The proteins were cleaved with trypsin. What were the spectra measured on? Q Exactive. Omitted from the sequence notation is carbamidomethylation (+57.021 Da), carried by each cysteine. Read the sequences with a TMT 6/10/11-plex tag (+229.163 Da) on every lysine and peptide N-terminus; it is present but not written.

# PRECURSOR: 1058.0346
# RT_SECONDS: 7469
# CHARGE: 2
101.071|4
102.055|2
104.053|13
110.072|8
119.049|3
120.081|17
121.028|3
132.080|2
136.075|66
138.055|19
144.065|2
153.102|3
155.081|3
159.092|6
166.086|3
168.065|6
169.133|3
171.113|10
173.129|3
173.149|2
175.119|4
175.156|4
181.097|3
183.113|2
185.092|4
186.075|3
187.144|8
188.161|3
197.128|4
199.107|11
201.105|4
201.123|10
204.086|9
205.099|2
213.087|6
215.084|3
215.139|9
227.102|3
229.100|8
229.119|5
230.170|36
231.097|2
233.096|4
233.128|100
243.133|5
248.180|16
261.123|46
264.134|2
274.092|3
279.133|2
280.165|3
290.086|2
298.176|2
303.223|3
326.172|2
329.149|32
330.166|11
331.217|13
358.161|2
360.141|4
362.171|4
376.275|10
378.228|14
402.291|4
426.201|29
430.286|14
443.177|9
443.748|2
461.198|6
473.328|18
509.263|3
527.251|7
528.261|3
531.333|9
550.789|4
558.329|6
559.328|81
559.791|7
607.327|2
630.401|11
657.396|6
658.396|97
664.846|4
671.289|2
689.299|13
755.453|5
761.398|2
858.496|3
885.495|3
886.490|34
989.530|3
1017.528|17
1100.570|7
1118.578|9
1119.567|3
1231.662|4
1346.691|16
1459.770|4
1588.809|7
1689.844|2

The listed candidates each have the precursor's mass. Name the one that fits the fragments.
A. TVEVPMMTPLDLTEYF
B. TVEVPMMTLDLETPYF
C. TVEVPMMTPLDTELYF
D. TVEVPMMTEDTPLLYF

Answer: B

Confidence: confident, 99%
Identified fragments: E immonium = 102.055, M immonium = 104.053, F immonium = 120.081, Y immonium = 136.075, y(1)+ = 166.086, int VP-CO = 169.133, int TP-CO = 171.113, int TP-H2O = 181.097, int TL-CO = 187.144, int VP = 197.128, int TP = 199.107, int PM-CO = 201.105, int VE-CO = 201.123, int MT-CO = 205.099, int ET-H2O = 213.087, int MT-H2O = 215.084, int TL = 215.139, int PM = 229.100, int VE = 229.119, intact tag = 230.170, int ET = 231.097, int MT = 233.096, int PY-CO = 233.128, int LE = 243.133, int PY = 261.123, a(1)+ = 303.223, int EVP = 326.172, y(2)+ = 329.149, int TLD = 330.166, b(1)+ = 331.217, int DLE = 358.161, int PMM = 360.141, int TPY = 362.171, a(2)+ = 402.291, y(3)+ = 426.201, b(2)+ = 430.286, y(4)+ = 527.251, a(3)+ = 531.333, b(3)+ = 559.328, a(4)+ = 630.401, b(4)+ = 658.396, int PMMTLD = 689.299, b(5)+ = 755.453, a(6)+ = 858.496, b(6)+ = 886.490, a(7)+ = 989.530, b(7)+ = 1017.528, b(8)-H2O+ = 1100.570, b(8)+ = 1118.578, b(9)+ = 1231.662, b(10)+ = 1346.691, b(11)+ = 1459.770, b(12)+ = 1588.809